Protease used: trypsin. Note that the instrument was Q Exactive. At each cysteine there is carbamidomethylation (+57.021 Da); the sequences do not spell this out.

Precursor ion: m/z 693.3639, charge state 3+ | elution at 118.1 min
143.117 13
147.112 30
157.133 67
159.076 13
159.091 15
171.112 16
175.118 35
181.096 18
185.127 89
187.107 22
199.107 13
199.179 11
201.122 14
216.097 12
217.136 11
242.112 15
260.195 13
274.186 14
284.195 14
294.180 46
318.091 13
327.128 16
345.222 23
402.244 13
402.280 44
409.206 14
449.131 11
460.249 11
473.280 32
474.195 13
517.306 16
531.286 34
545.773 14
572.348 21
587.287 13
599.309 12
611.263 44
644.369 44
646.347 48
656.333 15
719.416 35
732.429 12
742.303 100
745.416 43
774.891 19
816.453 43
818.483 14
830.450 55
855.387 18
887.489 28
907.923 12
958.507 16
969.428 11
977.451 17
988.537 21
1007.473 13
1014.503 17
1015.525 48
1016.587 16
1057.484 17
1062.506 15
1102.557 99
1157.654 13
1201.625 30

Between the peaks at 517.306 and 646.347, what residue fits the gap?
Taking the difference yields 129.041, in agreement with glutamate (E), residue mass 129.043.

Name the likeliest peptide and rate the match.
1. ESQFLKDELTAAVEDVRK | 0.99

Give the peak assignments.
646.347 y5, 402.280 y3, 816.453 y7, 745.416 y6, 147.112 y1, 887.489 y8, 988.537 y9, 977.451 b8, 517.306 y4, 327.128 b3-H2O, 545.773 b9++, 474.195 b4-H2O
Likely also present: GTTSGLCGNFNNIMSDDFK (3+), giving 159.076 b2, 294.180 y2, 409.206 y3, 611.263 y5, 742.303 y6, 855.387 y7, 969.428 y8